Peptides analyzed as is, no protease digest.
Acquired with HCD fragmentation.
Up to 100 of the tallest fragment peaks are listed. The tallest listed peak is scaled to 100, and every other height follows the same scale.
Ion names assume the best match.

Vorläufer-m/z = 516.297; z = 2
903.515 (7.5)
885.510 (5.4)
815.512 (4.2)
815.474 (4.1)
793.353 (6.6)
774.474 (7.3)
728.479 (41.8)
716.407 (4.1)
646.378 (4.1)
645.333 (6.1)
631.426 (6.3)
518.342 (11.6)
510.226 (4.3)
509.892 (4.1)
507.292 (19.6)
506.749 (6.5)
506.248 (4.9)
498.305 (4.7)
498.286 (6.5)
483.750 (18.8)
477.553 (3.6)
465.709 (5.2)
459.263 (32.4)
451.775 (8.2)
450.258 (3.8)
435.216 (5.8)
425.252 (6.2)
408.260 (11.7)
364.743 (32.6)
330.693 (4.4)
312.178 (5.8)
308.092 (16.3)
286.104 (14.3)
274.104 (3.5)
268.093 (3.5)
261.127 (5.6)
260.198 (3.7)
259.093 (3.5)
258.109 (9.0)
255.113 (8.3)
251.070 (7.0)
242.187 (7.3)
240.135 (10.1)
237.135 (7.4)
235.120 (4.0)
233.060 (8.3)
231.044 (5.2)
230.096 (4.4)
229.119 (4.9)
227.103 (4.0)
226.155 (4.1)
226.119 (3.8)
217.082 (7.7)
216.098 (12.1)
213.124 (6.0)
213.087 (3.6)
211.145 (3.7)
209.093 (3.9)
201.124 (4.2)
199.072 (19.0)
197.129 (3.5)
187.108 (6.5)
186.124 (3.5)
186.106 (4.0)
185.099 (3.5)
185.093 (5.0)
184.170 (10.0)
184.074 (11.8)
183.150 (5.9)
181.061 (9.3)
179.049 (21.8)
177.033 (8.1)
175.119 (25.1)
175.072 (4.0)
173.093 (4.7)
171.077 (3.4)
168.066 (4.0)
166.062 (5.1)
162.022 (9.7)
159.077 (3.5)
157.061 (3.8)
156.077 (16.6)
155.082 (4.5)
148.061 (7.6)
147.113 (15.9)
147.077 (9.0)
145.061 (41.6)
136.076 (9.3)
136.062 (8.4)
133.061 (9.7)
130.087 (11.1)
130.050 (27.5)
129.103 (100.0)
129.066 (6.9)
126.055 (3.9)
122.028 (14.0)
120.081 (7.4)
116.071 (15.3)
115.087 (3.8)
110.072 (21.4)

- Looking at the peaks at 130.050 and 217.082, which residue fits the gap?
  Gap of 87.032 observed, consistent with residue mass 87.032 for serine (S).

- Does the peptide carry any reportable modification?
  Yes. To be listed: acetylation on the N-terminus.

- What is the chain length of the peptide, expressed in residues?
  9 residues long.

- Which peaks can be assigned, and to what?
  175.12 y_1
518.34 y_4
631.43 y_5
728.48 y_6
364.74 y_6++
815.51 y_7
408.26 y_7++
451.78 y_8++
130.05 b_1
217.08 b_2
885.51 y_8-NH3
199.07 b_2-H2O
286.10 b_3-H2O
507.29 precursor-H2O++

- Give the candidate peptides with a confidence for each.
  [Acetyl]-SSSPLSKKR (secure, 99%)

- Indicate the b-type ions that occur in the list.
  b1 and b2.

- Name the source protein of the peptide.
  Ubiquitin-like modifier-activating enzyme 1 (Uba1, Q02053), residues 2 to 10.

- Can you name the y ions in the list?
  y1, y4, y5, y6, y7 and y8.

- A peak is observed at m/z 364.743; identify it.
  The ion observed at m/z 364.743 is y_6++. It represents the last 6 residues (PLSKKR), charge 2+.